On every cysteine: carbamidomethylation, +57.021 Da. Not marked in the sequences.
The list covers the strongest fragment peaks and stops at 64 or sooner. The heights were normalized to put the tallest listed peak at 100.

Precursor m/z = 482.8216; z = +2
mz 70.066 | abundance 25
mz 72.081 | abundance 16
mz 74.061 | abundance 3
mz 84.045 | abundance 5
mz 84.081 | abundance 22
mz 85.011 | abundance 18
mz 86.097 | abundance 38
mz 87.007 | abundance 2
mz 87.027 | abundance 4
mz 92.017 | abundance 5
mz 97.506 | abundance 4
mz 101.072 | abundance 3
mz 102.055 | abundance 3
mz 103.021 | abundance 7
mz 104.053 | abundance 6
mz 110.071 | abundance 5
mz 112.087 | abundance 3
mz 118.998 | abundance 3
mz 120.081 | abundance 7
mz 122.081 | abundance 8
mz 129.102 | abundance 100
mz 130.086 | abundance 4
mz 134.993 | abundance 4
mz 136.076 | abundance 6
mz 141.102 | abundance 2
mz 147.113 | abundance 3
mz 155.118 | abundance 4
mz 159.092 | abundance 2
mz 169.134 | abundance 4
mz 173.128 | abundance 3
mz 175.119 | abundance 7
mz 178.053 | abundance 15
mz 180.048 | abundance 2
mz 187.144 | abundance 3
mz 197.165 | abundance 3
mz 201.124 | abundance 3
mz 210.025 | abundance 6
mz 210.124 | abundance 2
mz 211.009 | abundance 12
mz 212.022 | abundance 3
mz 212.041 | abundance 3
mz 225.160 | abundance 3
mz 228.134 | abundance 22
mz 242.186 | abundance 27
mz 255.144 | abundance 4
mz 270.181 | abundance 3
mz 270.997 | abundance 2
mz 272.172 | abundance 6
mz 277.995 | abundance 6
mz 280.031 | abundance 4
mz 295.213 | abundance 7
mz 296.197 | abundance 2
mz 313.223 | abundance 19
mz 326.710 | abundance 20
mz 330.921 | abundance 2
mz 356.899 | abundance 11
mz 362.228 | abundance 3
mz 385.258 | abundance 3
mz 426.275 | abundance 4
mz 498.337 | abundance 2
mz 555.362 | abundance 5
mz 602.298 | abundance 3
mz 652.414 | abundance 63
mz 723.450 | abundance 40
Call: LKAPGIIPR
Probability correct: 90%
Not ruled out: none
Mods: none; Theoretical neutral mass: 963.6229 Da; Error: +5.9 ppm; Intensity explained: 47%; Backbone bonds with an ion: 8 of 8; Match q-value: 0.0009; Measured neutral mass: 963.629 Da; Order not shown by the fragments: none
Annotation: 70.066 [P immonium]; 84.081 [K-NH3 immonium]; 86.097 [L/I immonium]; 112.087 [R-NH3 immonium]; 175.119 [y1]; 225.160 [b2-NH3]; 242.186 [b2]; 255.144 [y2-NH3]; 272.172 [y2]; 295.213 [b3-H2O]; 296.197 [b3-NH3]; 313.223 [b3]; 326.710 [y6^2]; 362.228 [y7^2]; 385.258 [y3]; 426.275 [y8^2]; 498.337 [y4]; 555.362 [y5]; 652.414 [y6]; 723.450 [y7]

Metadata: The study's record names Homo sapiens and Mus musculus. The peptides result from digestion with trypsin. Run on Q Exactive.